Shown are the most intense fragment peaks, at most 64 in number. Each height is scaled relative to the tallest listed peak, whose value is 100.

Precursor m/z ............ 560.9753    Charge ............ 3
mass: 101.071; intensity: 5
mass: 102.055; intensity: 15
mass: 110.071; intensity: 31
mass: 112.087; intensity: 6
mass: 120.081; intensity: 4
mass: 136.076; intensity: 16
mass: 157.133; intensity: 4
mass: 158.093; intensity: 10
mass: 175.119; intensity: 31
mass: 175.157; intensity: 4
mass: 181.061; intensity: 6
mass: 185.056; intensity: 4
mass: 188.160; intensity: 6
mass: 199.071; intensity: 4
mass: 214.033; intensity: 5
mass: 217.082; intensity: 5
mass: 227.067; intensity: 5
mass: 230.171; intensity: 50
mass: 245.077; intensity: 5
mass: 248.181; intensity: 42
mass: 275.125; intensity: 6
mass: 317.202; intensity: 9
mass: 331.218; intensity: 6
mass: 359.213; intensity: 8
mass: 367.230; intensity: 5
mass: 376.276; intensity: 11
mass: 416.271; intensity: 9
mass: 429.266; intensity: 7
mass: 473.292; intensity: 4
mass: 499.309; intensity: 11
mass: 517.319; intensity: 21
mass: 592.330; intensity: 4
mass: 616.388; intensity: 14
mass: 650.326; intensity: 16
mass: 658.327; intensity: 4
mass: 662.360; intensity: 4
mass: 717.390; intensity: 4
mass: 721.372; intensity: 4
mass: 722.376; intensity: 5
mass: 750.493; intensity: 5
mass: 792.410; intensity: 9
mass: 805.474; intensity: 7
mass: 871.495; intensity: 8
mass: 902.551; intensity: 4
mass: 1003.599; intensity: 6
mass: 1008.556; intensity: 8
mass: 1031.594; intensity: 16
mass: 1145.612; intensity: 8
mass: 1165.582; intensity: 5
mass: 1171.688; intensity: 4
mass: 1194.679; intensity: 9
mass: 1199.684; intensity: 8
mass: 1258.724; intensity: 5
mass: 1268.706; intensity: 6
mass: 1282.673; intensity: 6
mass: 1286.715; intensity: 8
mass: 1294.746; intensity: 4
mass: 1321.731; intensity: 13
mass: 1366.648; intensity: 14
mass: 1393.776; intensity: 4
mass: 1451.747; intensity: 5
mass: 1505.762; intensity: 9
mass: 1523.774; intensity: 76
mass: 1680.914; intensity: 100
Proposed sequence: [+229.1629]-EWK[+229.1629]EPASYGR (high)
Chemical formula: C71[13C]8H119N17[15N]2O21; Calculated mass: 1679.9037 Da; Precursor error: +0.2 ppm; Backbone bonds with an ion: 6 of 9; Protein's organism: Homo sapiens; Neutral mass: 1679.904 Da; Order taken from the database: W2-K3, P5-A6, Y8-G9
Annotation:
prec 1680.91
whole tag 230.17
y1 175.12
b4 1031.59
y6 650.33
imm(Y) 136.08
imm(E) 102.06
y1-NH3 158.09
b6 1199.68
b7 1286.72
b1 359.21
imm(R-NH3) 112.09
a4 1003.60
a1 331.22
b7-H2O 1268.71
a7 1258.72
a6 1171.69
b3 902.55

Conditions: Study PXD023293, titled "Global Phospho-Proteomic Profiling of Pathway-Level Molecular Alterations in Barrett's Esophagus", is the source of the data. The sample was prepared from Homo sapiens. Sample details: material: esophageal biopsy; multiplexed: Barrett's esophagus, paired adjacent normal and non-Barrett's control biopsies. Peptides were produced with trypsin as the protease. MS instrument: Q Exactive HF-X. Note that fragments of known charge are reported as if singly charged.